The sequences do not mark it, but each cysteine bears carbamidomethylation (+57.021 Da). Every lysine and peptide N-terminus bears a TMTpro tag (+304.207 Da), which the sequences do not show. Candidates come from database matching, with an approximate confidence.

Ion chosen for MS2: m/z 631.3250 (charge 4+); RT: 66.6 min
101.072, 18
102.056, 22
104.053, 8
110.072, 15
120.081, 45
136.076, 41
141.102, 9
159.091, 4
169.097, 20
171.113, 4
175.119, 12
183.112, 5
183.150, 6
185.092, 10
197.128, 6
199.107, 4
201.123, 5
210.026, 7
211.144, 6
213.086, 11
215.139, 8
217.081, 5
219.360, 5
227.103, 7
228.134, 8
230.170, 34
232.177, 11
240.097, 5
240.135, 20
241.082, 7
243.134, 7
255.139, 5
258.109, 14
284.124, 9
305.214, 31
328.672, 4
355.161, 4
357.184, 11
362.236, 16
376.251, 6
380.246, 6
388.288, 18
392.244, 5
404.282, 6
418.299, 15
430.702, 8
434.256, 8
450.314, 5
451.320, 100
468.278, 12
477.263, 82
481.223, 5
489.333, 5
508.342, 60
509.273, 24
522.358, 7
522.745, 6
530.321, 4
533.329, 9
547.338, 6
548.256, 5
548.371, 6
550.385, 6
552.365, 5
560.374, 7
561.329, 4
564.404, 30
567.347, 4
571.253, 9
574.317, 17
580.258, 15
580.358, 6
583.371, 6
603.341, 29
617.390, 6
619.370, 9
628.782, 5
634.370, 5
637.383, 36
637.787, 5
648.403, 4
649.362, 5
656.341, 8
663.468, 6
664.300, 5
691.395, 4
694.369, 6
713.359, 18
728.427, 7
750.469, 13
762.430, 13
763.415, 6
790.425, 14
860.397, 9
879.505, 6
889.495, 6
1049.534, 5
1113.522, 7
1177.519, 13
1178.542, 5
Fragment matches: 451.320 -> y1, 508.342 -> y2, 637.383 -> y3, 750.469 -> y4, 879.505 -> y5, 362.236 -> b1, 509.273 -> b2, 656.341 -> b3, 713.359 -> b4, 860.397 -> b5, 1177.519 -> b8, 619.370 -> y3-H2O, 649.362 -> b4-CH4SO, 1113.522 -> b8-CH4SO, 240.135 -> internal PAA, 284.124 -> internal DPA, 355.161 -> internal DPAA, 101.072 -> Q immonium, 102.056 -> E immonium, 104.053 -> M immonium, 120.081 -> F immonium, 305.214 -> intact tag
Top hit: GM[Oxidation]FGM[Oxidation]TTDPAAVQELEGK
Confidence: firm
Could also be: none
Elemental formula: C96[13C]14H178N22[15N]4O36S2
Theoretical neutral mass: 2521.2690 Da
Precursor mass error: +0.8 ppm
Matched intensity: 39%
Bonds covered: 11 of 17
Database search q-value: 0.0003
Neutral mass: 2521.271 Da
Residues the ladder does not order: T6-D8, P9-Q13

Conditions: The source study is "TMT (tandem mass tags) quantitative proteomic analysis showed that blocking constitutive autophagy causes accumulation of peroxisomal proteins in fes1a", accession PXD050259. Biological source: Arabidopsis thaliana. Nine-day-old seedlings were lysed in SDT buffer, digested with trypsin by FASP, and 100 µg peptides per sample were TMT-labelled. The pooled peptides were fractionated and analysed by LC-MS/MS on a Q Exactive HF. Digestion of the proteins employed trypsin. How were the spectra acquired? On Q Exactive HF, using HCD.